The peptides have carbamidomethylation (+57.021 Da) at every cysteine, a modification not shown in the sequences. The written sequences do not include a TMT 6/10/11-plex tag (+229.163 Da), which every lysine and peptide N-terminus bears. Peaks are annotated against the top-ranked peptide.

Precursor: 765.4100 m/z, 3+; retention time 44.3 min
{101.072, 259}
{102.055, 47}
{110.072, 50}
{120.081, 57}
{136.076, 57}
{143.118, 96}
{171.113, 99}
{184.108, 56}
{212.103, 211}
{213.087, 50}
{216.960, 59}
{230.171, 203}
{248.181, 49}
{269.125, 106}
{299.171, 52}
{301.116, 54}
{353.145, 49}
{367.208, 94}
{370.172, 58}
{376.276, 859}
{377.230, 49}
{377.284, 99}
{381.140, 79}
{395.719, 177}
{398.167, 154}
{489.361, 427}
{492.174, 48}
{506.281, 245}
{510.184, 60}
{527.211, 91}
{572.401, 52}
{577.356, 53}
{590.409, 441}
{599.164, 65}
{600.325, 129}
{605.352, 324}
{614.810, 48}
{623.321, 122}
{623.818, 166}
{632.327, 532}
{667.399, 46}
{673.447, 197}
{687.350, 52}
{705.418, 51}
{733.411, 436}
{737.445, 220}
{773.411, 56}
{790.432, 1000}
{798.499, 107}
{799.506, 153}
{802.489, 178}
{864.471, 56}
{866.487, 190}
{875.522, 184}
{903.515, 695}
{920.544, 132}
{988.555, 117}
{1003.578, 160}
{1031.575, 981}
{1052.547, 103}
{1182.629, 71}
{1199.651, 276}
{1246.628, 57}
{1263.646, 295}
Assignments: y1 +K at 376.276 | y2 +L at 489.361 | y3 +T at 590.409 | y4 +M(+15.99) at 737.445 | y5 +E at 866.487 | y7 +GE at 1052.547 | y9 +PN at 1263.646 | y9 2+ at 632.327 | b2 +FE at 506.281 | b3 +V at 605.352 | b4 +Q at 733.411 | b5 +G at 790.432 | b6 +L at 903.515 | b7 +Q at 1031.575 | y3-H2O at 572.401 | y4-CH4SO at 673.447 | y5-CH4SO at 802.489 | y7-CH4SO at 988.555 | y9-CH4SO at 1199.651 | y9-NH3 at 1246.628 | y9-CH4SO 2+ at 600.325 | y9-H2O 2+ at 623.321 | y9-NH3 2+ at 623.818 | y10-H2O 2+ at 687.350 | b5-NH3 at 773.411 | a3 at 577.356 | a4 at 705.418 | a6 at 875.522 | a7 at 1003.578 | int GL-CO at 143.118 | int GL at 171.113 | int PN-CO at 184.108 | int PN at 212.103 | int PNG at 269.125 | int QGL at 299.171 | int NGE at 301.116 | int PNGE at 398.167 | int PNGEE at 527.211 | Q immonium at 101.072 | E immonium at 102.055 | F immonium at 120.081 | intact tag at 230.171
Suggested sequence: FEVQGLQPNGEEM(+15.99)TLK, probability 99%
Elemental formula: C95[13C]8H166N22[15N]2O32S
Monoisotopic mass: 2293.2030 Da
Backbone bonds with an ion: 12 of 15
From protein: Ubiquitin-like modifier-activating enzyme 1 (Uba1, Q5U300)
Location: 958-973
Neutral mass: 2293.208 Da
Residues whose order the peaks leave open: F1-E2, P8-N9, G10-E11

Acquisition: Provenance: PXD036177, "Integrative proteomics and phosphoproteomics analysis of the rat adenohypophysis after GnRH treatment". This one is from Rattus norvegicus. Sample conditions: material: adenohypophysis; multiplexed conditions: negative control and GnRH (gonadorelin) treated. Digest: trypsin. The measurements used Q Exactive HF as the mass spectrometer and HCD for fragmentation.